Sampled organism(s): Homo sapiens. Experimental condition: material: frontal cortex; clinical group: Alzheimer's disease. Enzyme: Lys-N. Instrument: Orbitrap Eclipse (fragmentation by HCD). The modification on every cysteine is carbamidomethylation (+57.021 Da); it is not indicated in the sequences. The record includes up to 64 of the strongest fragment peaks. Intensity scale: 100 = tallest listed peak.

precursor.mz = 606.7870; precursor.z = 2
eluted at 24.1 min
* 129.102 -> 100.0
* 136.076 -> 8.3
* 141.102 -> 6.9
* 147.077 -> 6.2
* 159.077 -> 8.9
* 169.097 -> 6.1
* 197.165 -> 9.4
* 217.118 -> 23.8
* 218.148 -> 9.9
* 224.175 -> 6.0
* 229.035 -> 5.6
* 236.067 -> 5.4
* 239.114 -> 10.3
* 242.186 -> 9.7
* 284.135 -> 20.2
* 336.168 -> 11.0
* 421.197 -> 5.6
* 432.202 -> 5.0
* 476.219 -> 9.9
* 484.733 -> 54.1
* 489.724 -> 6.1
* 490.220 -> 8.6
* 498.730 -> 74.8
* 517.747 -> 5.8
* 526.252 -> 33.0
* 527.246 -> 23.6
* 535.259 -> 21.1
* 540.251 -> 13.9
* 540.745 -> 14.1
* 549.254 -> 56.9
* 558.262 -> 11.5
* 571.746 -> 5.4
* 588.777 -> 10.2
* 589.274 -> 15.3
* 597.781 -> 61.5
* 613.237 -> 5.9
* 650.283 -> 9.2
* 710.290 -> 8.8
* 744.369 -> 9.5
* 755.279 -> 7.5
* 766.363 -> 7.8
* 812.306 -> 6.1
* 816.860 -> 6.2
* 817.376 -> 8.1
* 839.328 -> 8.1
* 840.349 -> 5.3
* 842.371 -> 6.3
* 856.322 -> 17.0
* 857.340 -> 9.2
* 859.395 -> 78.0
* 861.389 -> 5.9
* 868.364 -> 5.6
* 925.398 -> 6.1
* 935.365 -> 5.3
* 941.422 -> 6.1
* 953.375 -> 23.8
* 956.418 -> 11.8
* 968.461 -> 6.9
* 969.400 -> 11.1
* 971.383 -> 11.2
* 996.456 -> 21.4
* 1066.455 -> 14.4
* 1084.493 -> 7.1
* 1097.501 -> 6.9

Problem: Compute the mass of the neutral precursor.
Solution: From (m/z − 1.00728) × 2 we get 1211.559 Da.

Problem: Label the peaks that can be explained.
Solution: y2 +TP at 217.118 | y7 at 857.340 | y8 +N at 971.383 | b2 +KL at 242.186 | b6 at 744.369 | b7 +D at 859.395 | b8 +H at 996.456 | b8++ at 498.730 | b9 +T at 1097.501 | b9++ at 549.254 | y3-H2O at 336.168 | y6-H2O at 710.290 | y7-H2O at 839.328 | y8-H2O at 953.375 | y9-H2O at 1066.455 | b2-H2O at 224.175 | b7-NH3 at 842.371 | b7-H2O++ at 421.197 | b8-H2O++ at 489.724 | b8-NH3++ at 490.220 | b9-H2O++ at 540.251 | b9-NH3++ at 540.745 | a8 at 968.461 | prec-H2O++ at 597.781 | internal-HT at 239.114

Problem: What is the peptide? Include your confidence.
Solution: KLNECVDHTP, confident

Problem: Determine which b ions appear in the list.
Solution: b2, b6, b7, b8 and b9.